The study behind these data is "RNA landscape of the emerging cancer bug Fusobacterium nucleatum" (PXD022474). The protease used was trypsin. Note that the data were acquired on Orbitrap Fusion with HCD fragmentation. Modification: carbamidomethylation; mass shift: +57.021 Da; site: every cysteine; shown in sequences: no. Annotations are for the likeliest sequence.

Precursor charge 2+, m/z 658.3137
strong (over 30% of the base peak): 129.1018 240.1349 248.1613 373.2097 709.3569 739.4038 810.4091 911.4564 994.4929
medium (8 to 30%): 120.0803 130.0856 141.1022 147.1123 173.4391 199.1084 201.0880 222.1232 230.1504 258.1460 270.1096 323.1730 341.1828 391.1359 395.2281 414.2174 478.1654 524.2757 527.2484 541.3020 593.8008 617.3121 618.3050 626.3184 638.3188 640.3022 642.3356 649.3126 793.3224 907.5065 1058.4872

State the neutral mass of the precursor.
1314.613 Da, calculated as (m/z − 1.00728) × 2.

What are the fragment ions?
147.1123 y1 +K; 248.1613 y2 +T; 395.2281 y3 +F; 524.2757 y4 +E; 638.3188 y5 +N; 709.3569 y6 +A; 810.4091 y7 +T; 911.4564 y8 +T; 1058.4872 y9 +M(+15.99); 593.8008 y10^2+ +K; 258.1460 b2 +EK; 129.1018 y1-18; 130.0856 y1-17; 994.4929 y9-64; 240.1349 b2-18; 341.1828 b3-64; 230.1504 a2; 626.3184 p-64^2+; 649.3126 p-18^2+; 120.0803 F immonium

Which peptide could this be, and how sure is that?
* EKM(+15.99)TTANEFTK, 99%

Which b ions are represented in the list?
b2.

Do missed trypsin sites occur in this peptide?
The sequence shows 1: after K2.

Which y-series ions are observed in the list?
y1, y2, y3, y4, y5, y6, y7, y8, y9 and y10.

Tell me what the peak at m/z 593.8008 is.
At m/z 593.8008 the ion is y10^2+, which denotes the last 10 residues (KMTTANEFTK), charge 2+.